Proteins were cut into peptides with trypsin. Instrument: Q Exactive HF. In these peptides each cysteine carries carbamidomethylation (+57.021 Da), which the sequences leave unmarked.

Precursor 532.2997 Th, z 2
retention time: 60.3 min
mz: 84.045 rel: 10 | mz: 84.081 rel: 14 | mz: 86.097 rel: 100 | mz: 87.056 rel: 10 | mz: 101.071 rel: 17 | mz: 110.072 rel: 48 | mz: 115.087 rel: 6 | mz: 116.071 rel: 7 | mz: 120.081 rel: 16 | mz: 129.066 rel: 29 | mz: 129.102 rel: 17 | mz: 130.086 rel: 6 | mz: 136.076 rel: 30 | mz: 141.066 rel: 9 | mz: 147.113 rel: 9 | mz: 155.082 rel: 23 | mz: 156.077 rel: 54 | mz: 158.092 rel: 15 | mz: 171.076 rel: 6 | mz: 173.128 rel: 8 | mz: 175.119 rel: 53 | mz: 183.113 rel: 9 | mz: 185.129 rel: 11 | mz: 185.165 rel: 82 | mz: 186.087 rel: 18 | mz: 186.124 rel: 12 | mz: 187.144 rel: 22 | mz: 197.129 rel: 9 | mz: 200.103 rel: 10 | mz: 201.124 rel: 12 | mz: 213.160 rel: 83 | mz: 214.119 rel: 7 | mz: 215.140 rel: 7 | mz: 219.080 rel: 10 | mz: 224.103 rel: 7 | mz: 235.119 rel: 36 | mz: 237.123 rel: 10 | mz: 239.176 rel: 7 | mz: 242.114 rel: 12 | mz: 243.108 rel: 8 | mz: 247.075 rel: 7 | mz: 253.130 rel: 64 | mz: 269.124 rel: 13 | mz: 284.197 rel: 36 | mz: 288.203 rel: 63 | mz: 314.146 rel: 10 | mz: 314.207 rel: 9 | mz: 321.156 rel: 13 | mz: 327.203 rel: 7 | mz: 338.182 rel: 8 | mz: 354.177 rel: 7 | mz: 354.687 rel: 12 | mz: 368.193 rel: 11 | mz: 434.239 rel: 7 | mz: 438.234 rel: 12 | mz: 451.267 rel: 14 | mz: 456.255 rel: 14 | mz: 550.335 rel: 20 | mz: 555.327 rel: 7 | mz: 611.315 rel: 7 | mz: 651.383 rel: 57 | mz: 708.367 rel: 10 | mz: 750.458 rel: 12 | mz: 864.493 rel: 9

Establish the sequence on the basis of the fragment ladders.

Precursor: m/z 532.2997; charge: 2+; neutral mass: 1062.585 Da.

y series | from C-terminus | start H2O + H+ (19.018):
y1 175.119: +156.101 = R
y2 338.182: +163.063 = Y
y3 451.267: +113.085 = L/I
y4 550.335: +99.068 = V
y5 651.383: +101.048 = T
y6 750.458: +99.075 = V
y7 864.493: +114.035 = N
Remainder from the last y ion to MH+: 199.10 = tentatively A + Q, order unknown

b series, read from the N-terminus, beginning at a proton (1.007):
b? 129.066: +128.059 = tentatively Q, or A + G, order unknown
b? 200.103: +71.037 = A
b? 314.146: +114.043 = N

Together the steps give [128.059 Da]ANVTVLYR, with each open stretch written as its mass. Leu and Ile weigh the same, so both are written L.

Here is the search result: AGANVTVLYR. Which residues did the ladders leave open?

Gap 128.059 -> AG (128.059)
The peptide's calculated mass is 1062.582 Da.

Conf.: 0.99
Assigned peaks:
| m/z | ion |
|---|---|
| 175.12 | y(1) |
| 338.18 | y(2) |
| 451.27 | y(3) |
| 550.34 | y(4) |
| 651.38 | y(5) |
| 750.46 | y(6) |
| 864.49 | y(7) |
| 129.07 | b(2) |
| 200.10 | b(3) |
| 314.15 | b(4) |
| 158.09 | y(1)-NH3 |
| 321.16 | y(2)-NH3 |
| 434.24 | y(3)-NH3 |
| 101.07 | a(2) |
| 243.11 | int. GAN |
| 314.21 | int. TVL |
| 86.10 | immonium L/I |
| 87.06 | immonium N |
| 136.08 | immonium Y |